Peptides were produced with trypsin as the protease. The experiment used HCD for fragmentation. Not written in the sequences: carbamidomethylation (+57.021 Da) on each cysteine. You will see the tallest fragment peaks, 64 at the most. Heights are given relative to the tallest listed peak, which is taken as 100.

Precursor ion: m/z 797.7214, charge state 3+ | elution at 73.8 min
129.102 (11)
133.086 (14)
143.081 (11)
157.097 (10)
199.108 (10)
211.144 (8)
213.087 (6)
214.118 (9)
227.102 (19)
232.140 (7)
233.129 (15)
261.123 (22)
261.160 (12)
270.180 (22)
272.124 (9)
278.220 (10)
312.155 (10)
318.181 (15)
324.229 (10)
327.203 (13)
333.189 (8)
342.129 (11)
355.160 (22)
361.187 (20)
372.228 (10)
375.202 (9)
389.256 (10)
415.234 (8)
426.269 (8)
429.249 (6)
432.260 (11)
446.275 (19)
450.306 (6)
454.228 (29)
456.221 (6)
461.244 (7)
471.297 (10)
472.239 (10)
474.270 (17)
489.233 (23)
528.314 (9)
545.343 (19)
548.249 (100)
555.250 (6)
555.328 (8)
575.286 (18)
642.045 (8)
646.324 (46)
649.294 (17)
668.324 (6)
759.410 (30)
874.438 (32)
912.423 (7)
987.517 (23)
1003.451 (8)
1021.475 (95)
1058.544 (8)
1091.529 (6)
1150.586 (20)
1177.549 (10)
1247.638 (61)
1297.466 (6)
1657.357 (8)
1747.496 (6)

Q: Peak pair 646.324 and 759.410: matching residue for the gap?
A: Observed 113.086, residue mass 113.084, matched to leucine or isoleucine (L/I).

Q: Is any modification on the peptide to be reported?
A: No, there is none to report.

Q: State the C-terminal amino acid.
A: R, arginine.

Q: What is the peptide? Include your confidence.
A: AAETVVDPEMTPYLDIANQTGR
How sure: almost certain, 99%

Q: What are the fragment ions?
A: y2 (232.140); y3 (333.189); y4 (461.244); y5 (575.286); y6 (646.324); y7 (759.410); y8 (874.438); y9 (987.517); y10 (1150.586); y11 (1247.638); b2 (143.081); b3 (272.124); b5 (472.239); b9 (912.423); b4-H2O (355.160); b5-H2O (454.228); b7-H2O (668.324); int VDP (312.155); int DPE (342.129); int PYLD (489.233)

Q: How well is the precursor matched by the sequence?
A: Theoretical m/z 797.7214; mass error 0.0 ppm.

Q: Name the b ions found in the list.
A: b2, b3, b5 and b9.